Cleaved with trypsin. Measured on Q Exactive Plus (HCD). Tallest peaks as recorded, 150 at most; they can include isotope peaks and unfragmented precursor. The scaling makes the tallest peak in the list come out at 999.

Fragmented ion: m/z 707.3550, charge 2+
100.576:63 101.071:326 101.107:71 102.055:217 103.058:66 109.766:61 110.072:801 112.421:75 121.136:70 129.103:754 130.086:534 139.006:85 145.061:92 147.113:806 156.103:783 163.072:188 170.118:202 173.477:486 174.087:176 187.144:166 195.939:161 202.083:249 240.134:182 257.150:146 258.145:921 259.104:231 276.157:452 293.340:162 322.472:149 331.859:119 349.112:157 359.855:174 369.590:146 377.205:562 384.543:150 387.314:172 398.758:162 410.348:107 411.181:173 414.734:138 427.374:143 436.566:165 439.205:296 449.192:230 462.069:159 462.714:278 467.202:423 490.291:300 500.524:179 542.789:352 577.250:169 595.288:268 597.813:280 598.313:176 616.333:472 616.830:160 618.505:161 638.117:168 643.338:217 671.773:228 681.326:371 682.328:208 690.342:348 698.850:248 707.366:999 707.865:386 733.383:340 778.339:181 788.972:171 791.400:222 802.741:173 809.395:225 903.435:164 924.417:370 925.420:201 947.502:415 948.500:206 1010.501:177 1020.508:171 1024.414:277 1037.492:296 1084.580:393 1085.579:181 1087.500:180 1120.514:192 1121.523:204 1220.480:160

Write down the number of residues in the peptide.
Number of residues: 11.

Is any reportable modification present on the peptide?
Yes, namely hydroxyisobutyrylation on K5.

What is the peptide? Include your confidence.
NSQHK[hydroxyisobutyryl]QDLTEK, probable, 90%

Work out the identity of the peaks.
147.113: y1, 276.157: y2, 377.205: y3, 490.291: y4, 733.383: y6, 947.502: y7, 1084.580: y8, 542.789: y8^2, 202.083: b2, 467.202: b4, 681.326: b5, 809.395: b6, 924.417: b7, 462.714: b7^2, 1037.492: b8, 129.103: y1-18, 130.086: y1-17, 258.145: y2-18, 597.813: y9-18^2, 449.192: b4-18, 1121.523: b9-17, 174.087: a2, 439.205: a4, 698.850: prec-17^2, 595.288: internal HK[hydroxyisobutyryl]QD, 101.071: imm(Q), 101.107: imm(K), 102.055: imm(E), 110.072: imm(H), 598.313: y9-18^2 M+1, 682.328: b5 M+1, 925.420: b7 M+1, 948.500: y7 M+1, 1085.579: y8 M+1

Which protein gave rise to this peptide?
Cytoskeleton-associated protein 4 (Ckap4, Q8BMK4), residues 157 to 167.

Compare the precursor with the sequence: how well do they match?
Computed m/z 707.3521, giving +4.2 ppm error.

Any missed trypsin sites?
No, none.

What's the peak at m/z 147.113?
The signal at m/z 147.113 is annotated y1: the last residue (K), charge 1+.